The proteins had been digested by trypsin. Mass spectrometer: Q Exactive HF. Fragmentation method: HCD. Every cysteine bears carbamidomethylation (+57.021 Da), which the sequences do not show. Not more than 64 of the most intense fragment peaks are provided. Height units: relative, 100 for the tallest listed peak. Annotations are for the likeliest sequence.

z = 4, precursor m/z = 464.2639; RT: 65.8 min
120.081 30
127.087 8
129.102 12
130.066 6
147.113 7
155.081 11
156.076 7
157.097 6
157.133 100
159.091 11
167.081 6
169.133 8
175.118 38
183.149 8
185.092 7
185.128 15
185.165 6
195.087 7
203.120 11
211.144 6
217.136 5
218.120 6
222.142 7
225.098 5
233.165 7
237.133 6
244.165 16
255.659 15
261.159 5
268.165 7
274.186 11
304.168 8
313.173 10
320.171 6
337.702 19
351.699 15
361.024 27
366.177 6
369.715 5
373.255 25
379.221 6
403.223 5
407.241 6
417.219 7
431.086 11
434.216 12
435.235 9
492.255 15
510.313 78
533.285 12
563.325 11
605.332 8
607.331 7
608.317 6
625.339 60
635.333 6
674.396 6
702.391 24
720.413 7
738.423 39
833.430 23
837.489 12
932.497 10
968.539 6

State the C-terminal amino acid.
It is arginine (R).

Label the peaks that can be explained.
175.118 [y1] | 274.186 [y2] | 373.255 [y3] | 510.313 [y4] | 255.659 [y4 2+] | 625.339 [y5] | 313.173 [y5 2+] | 738.423 [y6] | 369.715 [y6 2+] | 837.489 [y7] | 968.539 [y8] | 185.128 [b2] | 608.317 [y5-NH3] | 157.133 [a2] | 127.087 [int GP-CO] | 155.081 [int GP] | 157.097 [int PS-CO] | 167.081 [int PS-H2O] | 183.149 [int IP-CO] | 185.092 [int PS] | 195.087 [int HG] | 211.144 [int IP] | 237.133 [int HV] | 268.165 [int GPL] | 366.177 [int LN[Deamidated]H] | 435.235 [int PSLH] | 492.255 [int PSLHG]

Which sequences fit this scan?
* AIPSLHGPLMVLN[Deamidated]HVVR (0.99)

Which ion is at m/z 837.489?
It is y7 at m/z 837.489: the last 7 residues (VLNHVVR), charge 1+.